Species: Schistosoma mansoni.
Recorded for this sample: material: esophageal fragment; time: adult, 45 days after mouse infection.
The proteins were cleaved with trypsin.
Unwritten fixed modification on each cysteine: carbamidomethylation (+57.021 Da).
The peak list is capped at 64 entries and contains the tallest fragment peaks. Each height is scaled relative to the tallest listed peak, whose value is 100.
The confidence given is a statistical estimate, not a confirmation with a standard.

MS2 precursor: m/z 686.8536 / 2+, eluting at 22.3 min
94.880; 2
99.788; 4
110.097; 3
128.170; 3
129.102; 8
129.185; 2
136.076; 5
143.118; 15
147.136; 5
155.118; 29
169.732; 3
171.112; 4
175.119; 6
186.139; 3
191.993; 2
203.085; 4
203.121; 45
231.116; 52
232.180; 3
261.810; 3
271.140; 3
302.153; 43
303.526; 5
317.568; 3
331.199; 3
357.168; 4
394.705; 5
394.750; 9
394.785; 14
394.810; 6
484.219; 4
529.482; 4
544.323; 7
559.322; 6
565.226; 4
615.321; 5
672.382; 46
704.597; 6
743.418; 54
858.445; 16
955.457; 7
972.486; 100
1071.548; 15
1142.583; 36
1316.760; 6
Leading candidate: VMAVNDAGAGRPSK - 99%
Calculated mass: 1371.6929 Da
Intensity explained: 74%
Backbone bonds with an ion: 8 of 13
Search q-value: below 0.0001
Observed mass: 1371.693 Da
Stretches of unproven order: V1-M2, G8-A9, G10-R11, P12-K14
Fragment ions: y10 at 972.486, y8 at 743.418, b2 at 231.116, y7 at 672.382, a2 at 203.121, b3 at 302.153, y12 at 1142.583, y9 at 858.445, y11 at 1071.548, int(AV-28) at 143.118, y1-18 at 129.102, y10-17 at 955.457, y5 at 544.323, int(MA) at 203.085, int(AV) at 171.112, y3 at 331.199